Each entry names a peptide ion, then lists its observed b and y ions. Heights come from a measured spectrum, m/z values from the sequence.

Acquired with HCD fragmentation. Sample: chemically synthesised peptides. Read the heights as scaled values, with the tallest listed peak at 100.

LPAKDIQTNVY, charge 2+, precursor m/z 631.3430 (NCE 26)
182.081 (33.0)(y1)  211.144 (11.0)(b2)  281.150 (39.0)(y2)  282.181 (5.0)(b3)  395.193 (3.0)(y3)  410.276 (4.0)(b4)  434.250 (8.0)(b8++)  491.272 (93.0)(b9++)
496.240 (6.0)(y4)  525.303 (8.0)(b5)  540.806 (100.0)(b10++)  574.801 (30.0)(y10++)  624.299 (4.0)(y5)  638.387 (16.0)(b6)  766.446 (36.0)(b7)  867.493 (26.0)(b8)
980.505 (6.0)(y8)  981.536 (77.0)(b9)  1051.542 (12.0)(y9)  1080.605 (24.0)(b10)  1148.595 (9.0)(y10)

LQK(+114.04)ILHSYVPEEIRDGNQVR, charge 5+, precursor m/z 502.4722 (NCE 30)
175.119 (19.0)(y1)  242.150 (22.0)(b2)  274.187 (13.0)(y2)  402.246 (7.0)(y3)  422.723 (11.0)(y7++)  424.261 (5.0)(b6++)  438.225 (42.0)(y11+++)  467.777 (13.0)(b7++)
471.248 (5.0)(y12+++)  479.265 (53.0)(y8++)  484.288 (7.0)(b3)  516.289 (3.0)(y4)  543.786 (100.0)(y9++)  549.309 (33.0)(b8++)  573.310 (13.0)(y5)  597.372 (2.0)(b4)
598.843 (43.0)(b9++)  600.299 (16.0)(y15+++)  608.307 (65.0)(y10++)  647.369 (2.0)(b10++)  656.834 (85.0)(y11++)  688.337 (6.0)(y6)  710.456 (2.0)(b5)  711.891 (2.0)(b11++)
831.416 (4.0)(y14++)  847.515 (3.0)(b6)  934.547 (4.0)(b7)  957.522 (2.0)(y8)  1097.610 (8.0)(b8)  1196.679 (5.0)(b9)

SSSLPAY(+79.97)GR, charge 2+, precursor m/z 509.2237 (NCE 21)
175.071 (3.0)(b2)  262.103 (10.0)(b3)  322.134 (25.0)(y5++)  375.187 (10.0)(b4)  378.676 (5.0)(y6++)  422.192 (3.0)(y7++)  475.170 (1.0)(y3)  546.207 (3.0)(y4)
643.260 (100.0)(y5)  756.344 (4.0)(y6)  843.376 (5.0)(y7)

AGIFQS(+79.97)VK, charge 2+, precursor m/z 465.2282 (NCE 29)
129.066 (12.0)(b2)  147.113 (18.0)(y1)  242.150 (16.0)(b3)  246.181 (12.0)(y2)  344.657 (8.0)(y5++)  401.199 (5.0)(y6++)  413.180 (11.0)(y3)  541.238 (11.0)(y4)
688.307 (100.0)(y5)  801.391 (9.0)(y6)  858.412 (21.0)(y7)

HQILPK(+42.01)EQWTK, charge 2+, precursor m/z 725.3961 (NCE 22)
147.113 (10.0)(y1)  248.160 (9.0)(y2)  266.125 (77.0)(b2)  379.209 (34.0)(b3)  434.240 (3.0)(y3)  479.753 (14.0)(y7++)  492.293 (64.0)(b4)  562.298 (8.0)(y4)
601.819 (4.0)(b9++)  652.343 (4.0)(b10++)  656.867 (46.0)(y10++)  691.341 (4.0)(y5)  759.451 (5.0)(b6)  888.494 (12.0)(b7)  958.499 (100.0)(y7)  1016.552 (4.0)(b8)
1071.583 (59.0)(y8)  1184.667 (98.0)(y9)  1202.632 (5.0)(b9)  1303.679 (11.0)(b10)  1312.726 (10.0)(y10)